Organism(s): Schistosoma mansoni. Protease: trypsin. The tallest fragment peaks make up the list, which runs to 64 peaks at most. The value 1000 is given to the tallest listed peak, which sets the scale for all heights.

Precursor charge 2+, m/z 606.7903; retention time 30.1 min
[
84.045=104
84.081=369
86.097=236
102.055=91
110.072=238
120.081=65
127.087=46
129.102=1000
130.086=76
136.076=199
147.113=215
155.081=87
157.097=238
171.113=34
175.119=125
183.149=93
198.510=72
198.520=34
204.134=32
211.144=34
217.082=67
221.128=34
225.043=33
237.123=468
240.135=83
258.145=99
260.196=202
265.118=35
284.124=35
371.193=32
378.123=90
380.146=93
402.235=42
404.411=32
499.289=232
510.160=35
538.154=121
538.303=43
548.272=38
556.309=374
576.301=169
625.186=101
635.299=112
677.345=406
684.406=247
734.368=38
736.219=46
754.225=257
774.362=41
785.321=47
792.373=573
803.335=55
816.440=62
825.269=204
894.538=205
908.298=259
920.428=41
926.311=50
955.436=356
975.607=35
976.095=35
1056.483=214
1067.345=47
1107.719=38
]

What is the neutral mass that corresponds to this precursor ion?
1211.566 Da [(m/z − 1.00728) × 2].

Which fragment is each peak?
147.113 is y1 +K | 260.196 is y2 +L | 576.301 is y6 | 677.345 is y7 +T | 792.373 is y8 +D | 955.436 is y9 +Y | 1056.483 is y10 +T | 157.097 is b2 +GV | 258.145 is b3 +T | 130.086 is y1-NH3 | 774.362 is y8-H2O | 240.135 is b3-H2O | 129.102 is a2 | 217.082 is int. DT | 237.123 is int. TY-CO | 265.118 is int. TY | 380.146 is int. TYD | 84.081 is imm(K-NH3) | 86.097 is imm(L/I) | 136.076 is imm(Y)

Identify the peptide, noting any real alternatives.
GVTYDTGGSDLK (firm)

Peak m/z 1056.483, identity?
At m/z 1056.483: y10, corresponding to the last 10 residues (TYDTGGSDLK), charge 1+.

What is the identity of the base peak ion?
The peak at m/z 129.102 comes from a2, that is, the first 2 residues (GV), charge 1+, minus CO.

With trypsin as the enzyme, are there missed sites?
None present.

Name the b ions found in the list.
b2 and b3.